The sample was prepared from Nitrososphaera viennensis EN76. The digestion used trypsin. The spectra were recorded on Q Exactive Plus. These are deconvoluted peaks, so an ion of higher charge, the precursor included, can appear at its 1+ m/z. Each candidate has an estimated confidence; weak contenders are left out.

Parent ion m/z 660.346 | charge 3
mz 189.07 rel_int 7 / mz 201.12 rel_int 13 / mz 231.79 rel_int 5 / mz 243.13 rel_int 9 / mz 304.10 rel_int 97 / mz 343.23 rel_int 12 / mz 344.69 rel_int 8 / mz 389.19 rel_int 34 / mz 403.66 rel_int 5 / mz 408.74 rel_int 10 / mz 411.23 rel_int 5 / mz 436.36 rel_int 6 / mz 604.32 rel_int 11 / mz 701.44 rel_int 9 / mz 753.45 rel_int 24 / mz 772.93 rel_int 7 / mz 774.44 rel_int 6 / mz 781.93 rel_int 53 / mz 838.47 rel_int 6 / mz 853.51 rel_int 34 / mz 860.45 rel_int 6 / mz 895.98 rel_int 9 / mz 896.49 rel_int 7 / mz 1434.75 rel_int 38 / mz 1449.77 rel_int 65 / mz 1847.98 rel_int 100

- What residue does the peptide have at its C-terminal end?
  Lysine, K.

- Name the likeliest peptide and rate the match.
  {"MGDILELYLDDRLERK": "high"}

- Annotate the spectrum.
  1847.98 y15 | 304.10 b3 | 1449.77 y11 | 781.93 y12(2+) | 604.32 y9(2+) | 408.74 y6(2+) | 701.44 y5 | 243.13 internal-LE | 895.98 y14(2+) | 189.07 b2 | 772.93 y12-H2O(2+) | 838.47 y13(2+)

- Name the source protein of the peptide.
  (R)-citramalate synthase (cimA, A0A060HCK4), residues 380 to 395.

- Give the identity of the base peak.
  m/z 1847.98 is labelled y15, which refers to the last 15 residues (GDILELYLDDRLERK), charge 1+.